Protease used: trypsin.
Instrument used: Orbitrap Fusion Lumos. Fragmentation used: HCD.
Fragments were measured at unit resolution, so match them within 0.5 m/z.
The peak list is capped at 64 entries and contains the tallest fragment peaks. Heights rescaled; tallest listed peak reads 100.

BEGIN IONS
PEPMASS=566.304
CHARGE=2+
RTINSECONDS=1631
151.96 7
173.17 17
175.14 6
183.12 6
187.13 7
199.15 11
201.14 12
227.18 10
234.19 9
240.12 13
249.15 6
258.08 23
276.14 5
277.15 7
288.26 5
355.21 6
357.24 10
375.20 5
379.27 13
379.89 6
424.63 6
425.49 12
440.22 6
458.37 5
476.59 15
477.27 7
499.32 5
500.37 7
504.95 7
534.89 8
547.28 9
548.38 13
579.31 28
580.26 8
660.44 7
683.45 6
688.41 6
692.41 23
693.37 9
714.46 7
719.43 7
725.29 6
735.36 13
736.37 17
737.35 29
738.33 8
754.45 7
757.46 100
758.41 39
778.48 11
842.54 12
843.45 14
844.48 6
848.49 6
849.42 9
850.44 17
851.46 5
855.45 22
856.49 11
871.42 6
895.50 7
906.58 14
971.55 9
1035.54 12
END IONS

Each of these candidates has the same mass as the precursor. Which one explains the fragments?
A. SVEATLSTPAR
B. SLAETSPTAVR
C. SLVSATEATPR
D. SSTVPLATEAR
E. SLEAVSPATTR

D (SSTVPLATEAR).

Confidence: 0.99
Assigned peaks: b(3)-H2O (258.08), b(3) (276.14), b(4)-H2O or y(3)-H2O (357.24), y(7)^2+ (379.27), y(4)-H2O (458.37), y(5) (547.28), y(6) (660.44), y(7) (757.46), y(7) M+1 (758.41)